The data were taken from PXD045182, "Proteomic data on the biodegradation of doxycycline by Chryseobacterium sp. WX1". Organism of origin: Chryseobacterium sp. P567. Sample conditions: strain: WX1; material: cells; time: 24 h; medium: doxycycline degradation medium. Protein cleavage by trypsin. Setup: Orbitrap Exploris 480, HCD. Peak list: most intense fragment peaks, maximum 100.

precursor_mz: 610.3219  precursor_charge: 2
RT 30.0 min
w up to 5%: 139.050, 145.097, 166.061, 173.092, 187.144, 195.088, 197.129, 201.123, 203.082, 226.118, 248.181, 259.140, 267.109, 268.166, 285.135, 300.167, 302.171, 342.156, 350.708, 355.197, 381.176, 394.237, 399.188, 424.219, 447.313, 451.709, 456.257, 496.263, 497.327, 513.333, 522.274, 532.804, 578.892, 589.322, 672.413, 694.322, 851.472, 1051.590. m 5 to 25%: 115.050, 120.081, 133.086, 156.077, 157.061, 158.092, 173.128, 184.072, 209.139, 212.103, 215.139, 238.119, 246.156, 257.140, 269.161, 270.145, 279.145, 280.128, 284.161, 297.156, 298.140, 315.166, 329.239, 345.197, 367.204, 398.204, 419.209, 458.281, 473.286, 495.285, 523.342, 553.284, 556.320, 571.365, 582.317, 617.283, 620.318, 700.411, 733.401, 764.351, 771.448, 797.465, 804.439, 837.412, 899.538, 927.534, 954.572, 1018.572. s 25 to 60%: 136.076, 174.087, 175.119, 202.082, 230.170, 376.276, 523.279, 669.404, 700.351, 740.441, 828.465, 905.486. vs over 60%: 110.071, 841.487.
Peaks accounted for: y1 at 175.12, y2 at 246.16, y4 at 473.29, y5 at 620.32, y6 at 733.40, y6^2 at 367.20, y7 at 804.44, y8 at 905.49, y9 at 1018.57, b2 at 202.08, b3 at 315.17, y1-NH3 at 158.09, y4-NH3 at 456.26, y5-CH4SO at 556.32, y6-CH4SO at 669.40, y7-CH4SO at 740.44, y8-CH4SO at 841.49, y9-CH4SO at 954.57, b2-H2O at 184.07, b3-H2O at 297.16, b3-NH3 at 298.14, b4-H2O at 398.20, b4-NH3 at 399.19, a2 at 174.09, int SLT-H2O at 284.16, int SLT at 302.17
Proposed peptides:
1) NSLTALM[Oxidation]NLAR (fairly high)
Modifications: oxidation on M7; Elemental formula: C50H90N16O17S; Calculated monoisotopic mass: 1218.6391 Da; Mass error: -8.0 ppm; Intensity explained: 44%; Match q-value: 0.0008; Order taken from the database: N1-S2, N8-L9